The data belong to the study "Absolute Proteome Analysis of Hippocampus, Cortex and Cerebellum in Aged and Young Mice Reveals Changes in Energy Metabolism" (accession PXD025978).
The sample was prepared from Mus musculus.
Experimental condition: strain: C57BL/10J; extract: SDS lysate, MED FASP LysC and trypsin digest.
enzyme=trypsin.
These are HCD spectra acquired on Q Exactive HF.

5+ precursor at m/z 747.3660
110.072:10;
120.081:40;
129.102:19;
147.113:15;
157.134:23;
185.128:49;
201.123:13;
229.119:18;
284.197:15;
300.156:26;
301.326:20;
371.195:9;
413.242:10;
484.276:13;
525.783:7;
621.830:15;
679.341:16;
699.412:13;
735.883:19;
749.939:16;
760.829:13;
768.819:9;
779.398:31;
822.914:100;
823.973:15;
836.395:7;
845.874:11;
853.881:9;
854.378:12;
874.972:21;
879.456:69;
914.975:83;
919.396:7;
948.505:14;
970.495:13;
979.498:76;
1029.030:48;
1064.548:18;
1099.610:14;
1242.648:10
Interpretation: EGSSHNWQHITDQIGM[Oxidation]FCFTGLKPEQVERLTK
How sure: 90%
Modifications: oxidation on M16
Chemical formula: C163H250N46O51S2
Theoretical neutral mass: 3731.7825 Da
Precursor mass error: +3.0 ppm
Share of listed intensity explained: 20%
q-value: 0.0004
Observed mass: 3731.794 Da
Order not shown by the fragments: E1-Q13, I14-G15, C18-F19, G21-K23, P24-T31
Marked peaks:
110.072,H immonium
120.081,F immonium
129.102,y1-H2O
147.113,y1
699.412,y12²⁺
749.939,y13²⁺
760.829,b13²⁺
845.874,b15²⁺
874.972,y15²⁺
919.396,b16²⁺
948.505,y16²⁺
1099.610,y9
Probably co-isolated: LAVEALSSLDGDLSGRYYALK (3+, m/z 747.73): b2 185.128, b3 284.197, b4 413.242, b5 484.276, y11 1242.648